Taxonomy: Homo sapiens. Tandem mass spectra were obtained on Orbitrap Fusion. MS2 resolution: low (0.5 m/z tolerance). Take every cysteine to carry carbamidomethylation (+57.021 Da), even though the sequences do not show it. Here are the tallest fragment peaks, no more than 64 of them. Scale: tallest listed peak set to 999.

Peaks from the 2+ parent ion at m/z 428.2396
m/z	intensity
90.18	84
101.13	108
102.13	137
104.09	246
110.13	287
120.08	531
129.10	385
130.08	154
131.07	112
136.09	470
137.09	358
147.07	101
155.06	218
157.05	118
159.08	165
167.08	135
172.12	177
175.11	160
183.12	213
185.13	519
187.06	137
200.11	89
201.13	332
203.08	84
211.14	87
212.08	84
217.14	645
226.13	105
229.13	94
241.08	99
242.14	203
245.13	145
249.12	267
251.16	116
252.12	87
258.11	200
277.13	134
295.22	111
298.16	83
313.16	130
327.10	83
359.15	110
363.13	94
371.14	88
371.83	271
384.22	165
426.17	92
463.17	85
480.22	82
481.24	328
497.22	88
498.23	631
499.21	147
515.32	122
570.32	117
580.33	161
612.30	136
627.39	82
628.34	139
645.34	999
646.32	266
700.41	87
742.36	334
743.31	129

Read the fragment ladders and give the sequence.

For precursor m/z 428.2396 and charge 2+: neutral mass 854.465 Da.

From the C-terminus, the y series, with water plus one proton (19.018) as its origin:
y ion 185.13: +166.11 = unidentified residues
y ion 313.16: +128.03 = K/Q
y ion 384.22: +71.06 = A
y ion 498.23: +114.01 = N
y ion 645.34: +147.11 = F
y ion 742.36: +97.02 = P
Difference between MH+ and the last y ion: 113.11 = L/I

Combined: LPFNA(K/Q){166.11}. These steps give only the mass of each gap. L is written for L/I.

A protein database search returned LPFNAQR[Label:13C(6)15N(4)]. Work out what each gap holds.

166.11 Da is R[Label:13C(6)15N(4)], whose residues add up to 166.109.
Whole peptide: calculated 854.464 Da, measured 854.465.

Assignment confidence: 99%
Peak assignments: 120.08 imm. F, 167.08 y1-H2O, 183.12 a2, 185.13 y1, 211.14 b2, 295.22 y2-H2O, 313.16 y2, 371.83 y6++, 384.22 y3, 498.23 y4, 499.21 y4 M+1, 628.34 y5-NH3, 645.34 y5, 646.32 y5 M+1, 742.36 y6, 743.31 y6 M+1